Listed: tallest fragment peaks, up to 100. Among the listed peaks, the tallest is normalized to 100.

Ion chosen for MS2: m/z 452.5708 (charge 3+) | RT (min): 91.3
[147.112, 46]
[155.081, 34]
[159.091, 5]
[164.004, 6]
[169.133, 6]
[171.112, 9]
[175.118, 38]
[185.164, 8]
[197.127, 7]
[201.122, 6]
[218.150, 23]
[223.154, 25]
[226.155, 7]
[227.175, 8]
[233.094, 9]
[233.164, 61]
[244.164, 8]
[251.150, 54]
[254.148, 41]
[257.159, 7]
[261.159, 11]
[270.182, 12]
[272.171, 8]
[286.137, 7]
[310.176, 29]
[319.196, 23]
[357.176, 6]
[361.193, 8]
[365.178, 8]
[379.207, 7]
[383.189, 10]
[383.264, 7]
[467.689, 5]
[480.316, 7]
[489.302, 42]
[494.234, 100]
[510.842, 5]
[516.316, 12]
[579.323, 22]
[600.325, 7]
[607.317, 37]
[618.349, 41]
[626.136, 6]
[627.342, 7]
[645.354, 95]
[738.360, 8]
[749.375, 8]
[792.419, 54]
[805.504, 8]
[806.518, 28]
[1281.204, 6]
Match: HLQDLMEGLTAK, probability 0.99
Mods: none | Elemental formula: C58H98N16O19S | Theoretical neutral mass: 1354.6915 Da | Explained intensity: 45% | Cleavages seen: 9 of 11 | Source protein: DNA topoisomerase 1 (TOP1, P11387) | Location: 576-587 | Species: Homo sapiens | Observed mass: 1354.691 Da | Residues the ladder does not order: H1-L2, G8-L9
Fragment matches: 147.11 is y1, 171.11 is int(GL), 201.12 is y2-NH3, 218.15 is y2, 223.15 is a2, 251.15 is b2, 319.20 is y3, 357.18 is int(LQD), 361.19 is b3-H2O, 379.21 is b3, 489.30 is y5, 494.23 is b4, 579.32 is a5, 600.33 is y6-H2O, 607.32 is b5, 618.35 is y6, 738.36 is b6, 749.38 is y7

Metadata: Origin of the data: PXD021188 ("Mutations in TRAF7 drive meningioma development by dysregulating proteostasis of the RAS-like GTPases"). The sample material stems from Homo sapiens. Sample conditions: material: primary meningeal cells; extract: tryptic digest, total proteome. The digesting enzyme was trypsin. For these measurements the instrument was Q Exactive HF.